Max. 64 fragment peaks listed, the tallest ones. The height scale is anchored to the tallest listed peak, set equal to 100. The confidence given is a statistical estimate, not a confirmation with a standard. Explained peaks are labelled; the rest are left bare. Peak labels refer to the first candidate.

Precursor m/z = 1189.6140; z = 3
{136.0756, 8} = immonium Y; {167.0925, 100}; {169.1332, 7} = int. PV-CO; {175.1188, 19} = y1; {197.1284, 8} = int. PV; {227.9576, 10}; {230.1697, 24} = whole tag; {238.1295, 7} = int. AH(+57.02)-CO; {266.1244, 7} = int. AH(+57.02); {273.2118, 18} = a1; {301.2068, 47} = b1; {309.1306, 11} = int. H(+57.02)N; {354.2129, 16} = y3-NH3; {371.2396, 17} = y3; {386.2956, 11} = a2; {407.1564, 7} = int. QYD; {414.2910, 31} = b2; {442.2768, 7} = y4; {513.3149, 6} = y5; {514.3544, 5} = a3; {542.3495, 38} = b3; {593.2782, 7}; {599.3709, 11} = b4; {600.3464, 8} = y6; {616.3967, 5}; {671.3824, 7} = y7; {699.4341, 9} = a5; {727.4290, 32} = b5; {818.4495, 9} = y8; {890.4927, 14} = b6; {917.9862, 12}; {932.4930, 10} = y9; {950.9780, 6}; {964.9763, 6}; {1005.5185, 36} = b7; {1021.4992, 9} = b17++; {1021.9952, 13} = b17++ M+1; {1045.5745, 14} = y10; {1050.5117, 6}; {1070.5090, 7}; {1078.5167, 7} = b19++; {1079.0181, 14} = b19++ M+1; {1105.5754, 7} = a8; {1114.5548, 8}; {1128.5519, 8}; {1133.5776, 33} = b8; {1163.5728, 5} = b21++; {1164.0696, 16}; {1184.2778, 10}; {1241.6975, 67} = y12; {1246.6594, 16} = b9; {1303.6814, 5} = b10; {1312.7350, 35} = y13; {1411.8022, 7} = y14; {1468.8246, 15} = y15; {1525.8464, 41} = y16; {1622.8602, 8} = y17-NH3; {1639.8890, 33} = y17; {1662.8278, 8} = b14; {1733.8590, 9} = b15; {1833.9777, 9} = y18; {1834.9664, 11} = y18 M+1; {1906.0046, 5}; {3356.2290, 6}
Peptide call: (+229.16)-AIQGQYDQLGGSSQAH(+57.02)NGGVAPVLNFASAAPVR [0.90]
Intensity explained: 79% | Bonds covered: 27 of 32 | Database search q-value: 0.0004 | Organism: Drosophila melanogaster | Neutral mass: 3565.820 Da | Order not fixed by the main ion series: G11-Q14, P22-V23, P31-V32

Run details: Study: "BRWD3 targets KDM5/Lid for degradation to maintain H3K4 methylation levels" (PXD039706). Species: Drosophila melanogaster. Sample conditions: material: embryos; time: 18-24 h after egg laying; extract: anti-HA immunoprecipitation; mixed conditions: BRWD3-HA IP and Oregon-R control IP, 3 replicates each. Digestion enzyme: trypsin. MS/MS on Orbitrap Fusion, fragmentation by HCD.